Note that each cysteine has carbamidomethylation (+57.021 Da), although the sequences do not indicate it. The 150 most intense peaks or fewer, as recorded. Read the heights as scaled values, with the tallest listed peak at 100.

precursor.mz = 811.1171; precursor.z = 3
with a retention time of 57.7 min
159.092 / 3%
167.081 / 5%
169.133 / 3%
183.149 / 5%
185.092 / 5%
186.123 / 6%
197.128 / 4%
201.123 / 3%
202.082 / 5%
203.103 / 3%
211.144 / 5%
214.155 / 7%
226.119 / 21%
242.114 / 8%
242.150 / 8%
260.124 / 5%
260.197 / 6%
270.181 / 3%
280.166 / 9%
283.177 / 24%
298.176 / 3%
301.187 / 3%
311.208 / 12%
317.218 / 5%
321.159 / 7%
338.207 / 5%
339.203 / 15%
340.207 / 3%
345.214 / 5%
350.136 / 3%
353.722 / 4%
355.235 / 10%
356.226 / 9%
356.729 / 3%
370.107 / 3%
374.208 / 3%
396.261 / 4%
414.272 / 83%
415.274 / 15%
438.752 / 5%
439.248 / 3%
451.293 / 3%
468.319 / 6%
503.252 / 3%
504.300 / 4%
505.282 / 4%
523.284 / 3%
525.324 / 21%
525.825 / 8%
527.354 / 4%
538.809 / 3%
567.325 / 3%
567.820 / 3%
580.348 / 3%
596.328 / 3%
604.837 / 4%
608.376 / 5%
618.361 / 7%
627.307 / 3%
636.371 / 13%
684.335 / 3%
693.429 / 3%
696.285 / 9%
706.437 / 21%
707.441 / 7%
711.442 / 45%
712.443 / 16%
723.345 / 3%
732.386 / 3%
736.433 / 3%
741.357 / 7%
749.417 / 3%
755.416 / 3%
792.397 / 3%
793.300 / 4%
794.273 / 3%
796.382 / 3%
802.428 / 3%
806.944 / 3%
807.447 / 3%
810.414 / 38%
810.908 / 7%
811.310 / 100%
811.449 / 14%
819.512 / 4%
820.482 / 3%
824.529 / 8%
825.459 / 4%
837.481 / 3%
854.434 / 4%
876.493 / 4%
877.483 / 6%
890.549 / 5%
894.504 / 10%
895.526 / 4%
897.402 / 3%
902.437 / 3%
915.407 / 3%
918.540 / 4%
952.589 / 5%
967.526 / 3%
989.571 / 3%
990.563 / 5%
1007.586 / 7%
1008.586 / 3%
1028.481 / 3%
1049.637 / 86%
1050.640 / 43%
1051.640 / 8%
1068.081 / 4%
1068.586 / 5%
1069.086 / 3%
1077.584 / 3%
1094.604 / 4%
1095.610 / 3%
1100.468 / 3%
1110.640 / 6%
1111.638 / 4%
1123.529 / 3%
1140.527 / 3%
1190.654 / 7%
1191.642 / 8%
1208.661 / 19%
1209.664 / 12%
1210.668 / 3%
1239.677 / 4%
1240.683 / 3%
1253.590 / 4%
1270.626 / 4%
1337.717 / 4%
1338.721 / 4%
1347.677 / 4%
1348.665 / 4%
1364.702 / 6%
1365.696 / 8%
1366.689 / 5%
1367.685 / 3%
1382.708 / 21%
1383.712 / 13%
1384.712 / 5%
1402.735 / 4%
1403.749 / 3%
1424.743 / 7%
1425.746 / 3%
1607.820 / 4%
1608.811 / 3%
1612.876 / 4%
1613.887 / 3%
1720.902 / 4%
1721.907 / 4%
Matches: no reliable match
Precursor neutral mass: 2430.329 Da

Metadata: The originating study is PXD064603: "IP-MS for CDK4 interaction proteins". Species sampled: Homo sapiens. The sample: strain: HEK-293T; material: cells; genotype: Flag empty vector; treatment: anti-Flag immunoprecipitation; time: 48 h after transfection; extract: Flag M2-agarose pull-down, SDS-PAGE. The digesting enzyme was trypsin. Instrument = Orbitrap Fusion Lumos; fragmentation = HCD.